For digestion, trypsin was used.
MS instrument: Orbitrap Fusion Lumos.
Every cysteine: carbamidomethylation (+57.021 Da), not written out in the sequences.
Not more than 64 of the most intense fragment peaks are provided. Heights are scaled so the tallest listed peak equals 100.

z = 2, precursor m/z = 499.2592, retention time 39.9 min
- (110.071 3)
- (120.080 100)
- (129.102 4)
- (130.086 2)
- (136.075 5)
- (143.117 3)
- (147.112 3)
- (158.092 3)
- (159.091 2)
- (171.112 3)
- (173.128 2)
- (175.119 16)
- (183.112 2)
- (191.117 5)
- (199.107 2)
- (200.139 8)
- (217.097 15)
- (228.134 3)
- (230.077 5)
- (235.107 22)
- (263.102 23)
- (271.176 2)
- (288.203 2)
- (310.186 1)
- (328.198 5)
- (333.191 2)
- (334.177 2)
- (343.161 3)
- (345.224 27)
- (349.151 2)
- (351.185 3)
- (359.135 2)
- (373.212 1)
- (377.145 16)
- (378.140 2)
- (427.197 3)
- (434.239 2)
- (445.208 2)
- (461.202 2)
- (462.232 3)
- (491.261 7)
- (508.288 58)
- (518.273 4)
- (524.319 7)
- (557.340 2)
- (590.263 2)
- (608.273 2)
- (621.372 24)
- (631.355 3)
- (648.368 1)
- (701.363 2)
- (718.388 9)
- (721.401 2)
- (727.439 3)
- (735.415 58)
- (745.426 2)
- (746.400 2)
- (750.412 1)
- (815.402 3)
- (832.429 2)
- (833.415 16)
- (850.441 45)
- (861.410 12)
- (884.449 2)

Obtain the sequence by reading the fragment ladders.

The precursor at m/z 499.2592 with charge 2+ has a neutral mass of 996.504 Da.

y ladder, read from the C-terminal end, beginning with water plus a proton (19.018):
y1 175.119: +156.101 = R
y2 288.203: +113.084 = L/I
y3 345.224: +57.021 = G
y4 508.288: +163.064 = Y
y5 621.372: +113.084 = L/I
y6 735.415: +114.043 = N
y7 850.441: +115.026 = D
MH+ exceeds the last y ion by 147.07, corresponding to F

b ladder, read from the N-terminal end, beginning with a proton (1.007):
b2 263.102: +262.095 = perhaps D + F, or M + M (order unknown)
b3 377.145: +114.043 = N

Match: FDNLYGIR, calculated mass 996.503 Da. The steps do not tell L from I, so the letters chosen there are not shown by the ladders.

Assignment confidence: 0.99
Peak labels:
120.080	imm(F)
136.075	imm(Y)
143.117	int(GI-CO)
158.092	y1-NH3
171.112	int(GI)
175.119	y1
200.139	int(NL-CO)
228.134	int(NL)
230.077	int(DN)
235.107	a2
263.102	b2
271.176	y2-NH3
288.203	y2
328.198	y3-NH3
334.177	int(LYG)
343.161	int(DNL)
345.224	y3
349.151	a3
359.135	b3-H2O
377.145	b3
491.261	y4-NH3
508.288	y4
621.372	y5
718.388	y6-NH3
735.415	y6
832.429	y7-H2O
833.415	y7-NH3
850.441	y7